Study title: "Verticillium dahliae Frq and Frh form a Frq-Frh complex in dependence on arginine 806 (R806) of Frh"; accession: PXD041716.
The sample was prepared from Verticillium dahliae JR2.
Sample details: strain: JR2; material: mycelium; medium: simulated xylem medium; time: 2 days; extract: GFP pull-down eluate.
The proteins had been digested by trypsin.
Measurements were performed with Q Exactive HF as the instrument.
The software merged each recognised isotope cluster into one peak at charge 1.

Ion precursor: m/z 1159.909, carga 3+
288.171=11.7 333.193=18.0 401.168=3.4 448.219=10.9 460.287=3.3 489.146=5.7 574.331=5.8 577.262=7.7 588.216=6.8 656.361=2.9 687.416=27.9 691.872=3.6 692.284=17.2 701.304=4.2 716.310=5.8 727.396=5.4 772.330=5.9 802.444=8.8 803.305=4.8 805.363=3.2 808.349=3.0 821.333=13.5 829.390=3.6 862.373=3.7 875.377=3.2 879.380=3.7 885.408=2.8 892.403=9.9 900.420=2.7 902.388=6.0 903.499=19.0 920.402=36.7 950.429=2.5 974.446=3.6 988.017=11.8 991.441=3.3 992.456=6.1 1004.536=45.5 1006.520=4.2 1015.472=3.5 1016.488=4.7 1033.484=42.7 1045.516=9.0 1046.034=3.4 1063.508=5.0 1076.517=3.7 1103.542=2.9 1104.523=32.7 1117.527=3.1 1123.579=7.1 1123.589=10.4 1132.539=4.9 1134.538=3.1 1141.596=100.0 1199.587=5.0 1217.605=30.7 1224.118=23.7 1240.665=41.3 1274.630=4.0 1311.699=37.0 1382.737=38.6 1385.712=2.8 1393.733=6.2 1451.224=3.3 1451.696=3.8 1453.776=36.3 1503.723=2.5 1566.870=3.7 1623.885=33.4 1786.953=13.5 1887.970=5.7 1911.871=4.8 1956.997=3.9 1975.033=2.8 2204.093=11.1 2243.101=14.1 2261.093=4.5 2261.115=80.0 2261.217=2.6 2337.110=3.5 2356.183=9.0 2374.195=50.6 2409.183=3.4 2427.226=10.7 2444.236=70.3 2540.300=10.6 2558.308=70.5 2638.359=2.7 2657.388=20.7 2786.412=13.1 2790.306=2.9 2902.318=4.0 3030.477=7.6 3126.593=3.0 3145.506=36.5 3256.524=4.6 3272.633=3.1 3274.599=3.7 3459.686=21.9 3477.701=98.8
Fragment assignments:
y10 1141.596
precursor 3477.701
y22 2261.115
y25 2558.308
y23 2374.195
y9 1004.536
b8 1033.484
y11 1240.665
y13 1382.737
y12 1311.699
b7 920.402
y30 3145.506
y14 1453.776
y16 1623.885
b9 1104.523
b10 1217.605
y6 687.416
y26 2657.388
y8 903.499
b2 333.193
b5 692.284
y22-H2O 2243.101
y17 1786.953
b6 821.333
y27 2786.412
y19++ 988.017
y21 2204.093
b3 448.219
y24-H2O 2427.226
y25-H2O 2540.300
y10-H2O 1123.589
a7 892.403
y20++ 1045.516
y23-H2O 2356.183
y7 802.444
b4 577.262
y29 3030.477
y27++ 1393.733
b7-H2O 902.388
y5 574.331
y18 1887.970
int. DEDE 489.146
y14++ 727.396
b10-H2O 1199.587
b17 1911.871
b11 1274.630
y19-H2O 1956.997
y15 1566.870
y13++ 691.872
b8-H2O 1015.472
b22 2337.110
y28++ 1451.224
y4 460.287
y12++ 656.361
y19 1975.033
Interpretation: (cam)-FKDEDEVIALGNDSTYGLAAAVHTTDLNTAIR
Certainty: medium
Other possibilities: -
Neutral mass: 3476.705 Da